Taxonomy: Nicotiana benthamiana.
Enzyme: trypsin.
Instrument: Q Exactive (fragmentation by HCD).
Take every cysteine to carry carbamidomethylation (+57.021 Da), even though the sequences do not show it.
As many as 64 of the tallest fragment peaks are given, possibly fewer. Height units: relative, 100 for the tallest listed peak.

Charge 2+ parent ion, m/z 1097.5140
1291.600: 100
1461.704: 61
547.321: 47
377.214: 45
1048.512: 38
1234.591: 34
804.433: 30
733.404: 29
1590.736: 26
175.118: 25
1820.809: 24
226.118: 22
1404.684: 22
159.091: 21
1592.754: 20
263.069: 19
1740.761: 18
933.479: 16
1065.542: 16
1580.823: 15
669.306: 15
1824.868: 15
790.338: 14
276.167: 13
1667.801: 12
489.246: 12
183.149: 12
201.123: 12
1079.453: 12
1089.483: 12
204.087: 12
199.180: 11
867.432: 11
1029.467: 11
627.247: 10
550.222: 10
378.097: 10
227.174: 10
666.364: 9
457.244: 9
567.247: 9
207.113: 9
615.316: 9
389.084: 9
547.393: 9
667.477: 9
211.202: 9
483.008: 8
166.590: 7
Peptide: LLM[+15.9949]DDEGLGWDEAWGITTR - 99%
Formula: C96H144N24O33S; Theoretical neutral mass: 2193.0048 Da; Precursor error: +3.9 ppm; Matched intensity: 66%; Backbone bonds with an ion: 16 of 18; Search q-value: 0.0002; Neutral mass: 2193.013 Da; Residues whose order the peaks leave open: G15-I16
Ions assigned: y1 +R (175.118) | y2 +T (276.167) | y3 +T (377.214) | y5 +GI (547.321) | y6 +W (733.404) | y7 +A (804.433) | y8 +E (933.479) | y9 +D (1048.512) | y10 +W (1234.591) | y11 +G (1291.600) | y12 +L (1404.684) | y13 +G (1461.704) | y14 +E (1590.736) | y16 +DD (1820.809) | b2 +LL (227.174) | b4 +M[+15.9949]D (489.246) | b7 +DEG (790.338) | b6-CH4SO (669.306) | a2 (199.180) | internal M[+15.9949]D (263.069) | internal M[+15.9949]DD (378.097) | immonium W (159.091)